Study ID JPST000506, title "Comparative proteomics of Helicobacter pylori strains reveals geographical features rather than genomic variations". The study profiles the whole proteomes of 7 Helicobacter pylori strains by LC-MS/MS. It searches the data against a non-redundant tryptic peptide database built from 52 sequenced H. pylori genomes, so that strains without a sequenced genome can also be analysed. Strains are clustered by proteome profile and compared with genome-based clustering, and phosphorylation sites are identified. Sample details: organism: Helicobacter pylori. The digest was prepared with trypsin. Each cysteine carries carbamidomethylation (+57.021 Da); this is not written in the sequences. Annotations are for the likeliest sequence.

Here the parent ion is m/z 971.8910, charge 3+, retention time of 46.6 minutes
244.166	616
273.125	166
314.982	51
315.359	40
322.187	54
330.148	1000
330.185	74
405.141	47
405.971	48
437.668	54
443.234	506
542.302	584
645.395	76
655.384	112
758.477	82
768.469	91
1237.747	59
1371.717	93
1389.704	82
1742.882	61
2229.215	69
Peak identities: y2 = 244.166 | b2 = 273.125 | b3 = 330.148 | b4 = 443.234 | b5 = 542.302 | b6 = 655.384 | b7 = 768.469
Plausible peptides:
1) [Formyl]-MLGLVLLYVGIVLISNGICGLTKVDPK (prob. 40%)
Observed mass: 2912.651 Da